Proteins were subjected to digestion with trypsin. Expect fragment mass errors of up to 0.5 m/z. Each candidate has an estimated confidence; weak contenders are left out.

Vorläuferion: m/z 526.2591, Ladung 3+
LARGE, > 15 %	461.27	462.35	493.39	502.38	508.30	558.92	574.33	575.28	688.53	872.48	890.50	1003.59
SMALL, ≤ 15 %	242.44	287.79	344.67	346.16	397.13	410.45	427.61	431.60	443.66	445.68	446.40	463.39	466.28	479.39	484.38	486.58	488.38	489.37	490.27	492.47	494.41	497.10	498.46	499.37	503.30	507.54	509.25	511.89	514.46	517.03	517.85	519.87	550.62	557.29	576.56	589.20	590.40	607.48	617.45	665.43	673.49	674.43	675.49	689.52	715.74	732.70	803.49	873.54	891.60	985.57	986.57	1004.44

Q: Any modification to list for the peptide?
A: Yes. Present: oxidation on M1.

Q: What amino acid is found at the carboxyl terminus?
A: That is arginine (R).

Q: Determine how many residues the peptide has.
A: It has 14 residues.

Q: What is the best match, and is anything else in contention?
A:
* M[+15.9949]LQEAVDSLIDNGR [firm]

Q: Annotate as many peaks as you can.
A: y3+ = 346.16, b8++ or y8++ = 445.68, y4+ = 461.27, y4+ isotope = 462.35, b9-H2O++ = 493.39, b9++ = 502.38, b10++ = 558.92, y5+ = 574.33, y5+ isotope = 575.28, b5+ = 589.20, b5+ isotope = 590.40, b6+ = 688.53, b6+ isotope = 689.52, b7+ = 803.49, b8-H2O+ or y8-NH3+ = 872.48, b8+ = 890.50, b8+ isotope = 891.60, b9-H2O+ = 985.57, b9-H2O+ isotope = 986.57, b9+ = 1003.59, b9+ isotope = 1004.44